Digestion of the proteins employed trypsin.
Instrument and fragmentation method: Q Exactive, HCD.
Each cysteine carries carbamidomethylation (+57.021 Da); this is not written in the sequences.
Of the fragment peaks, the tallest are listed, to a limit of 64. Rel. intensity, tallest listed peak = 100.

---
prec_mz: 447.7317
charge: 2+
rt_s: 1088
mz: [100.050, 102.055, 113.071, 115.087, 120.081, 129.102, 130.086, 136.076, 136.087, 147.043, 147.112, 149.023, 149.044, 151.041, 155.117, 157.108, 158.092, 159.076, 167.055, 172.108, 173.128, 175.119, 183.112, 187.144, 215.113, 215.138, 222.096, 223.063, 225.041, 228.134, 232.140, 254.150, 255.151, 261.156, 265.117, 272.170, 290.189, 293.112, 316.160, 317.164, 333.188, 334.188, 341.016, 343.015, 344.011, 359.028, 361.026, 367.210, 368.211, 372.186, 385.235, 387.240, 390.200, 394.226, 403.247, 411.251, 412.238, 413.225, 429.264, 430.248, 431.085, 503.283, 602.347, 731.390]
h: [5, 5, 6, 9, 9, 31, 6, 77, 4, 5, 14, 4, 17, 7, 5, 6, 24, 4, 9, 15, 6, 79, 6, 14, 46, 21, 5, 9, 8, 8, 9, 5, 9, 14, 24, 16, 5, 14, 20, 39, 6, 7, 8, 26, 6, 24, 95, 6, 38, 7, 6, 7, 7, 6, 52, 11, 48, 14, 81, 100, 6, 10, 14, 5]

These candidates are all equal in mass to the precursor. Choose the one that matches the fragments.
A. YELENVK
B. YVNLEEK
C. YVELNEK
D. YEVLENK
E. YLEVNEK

The peptide is YEVLENK (D). The b and y ions that match come to 4 for A, 2 for B, 4 for C, 7 for D and 3 for E.

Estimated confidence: 99%
Assigned peaks: 102.055 immonium E; 129.102 y1-H2O; 130.086 y1-NH3; 136.076 immonium Y; 147.112 y1; 261.156 y2; 265.117 a2; 293.112 b2; 372.186 y3-H2O; 390.200 y3; 503.283 y4; 602.347 y5; 731.390 y6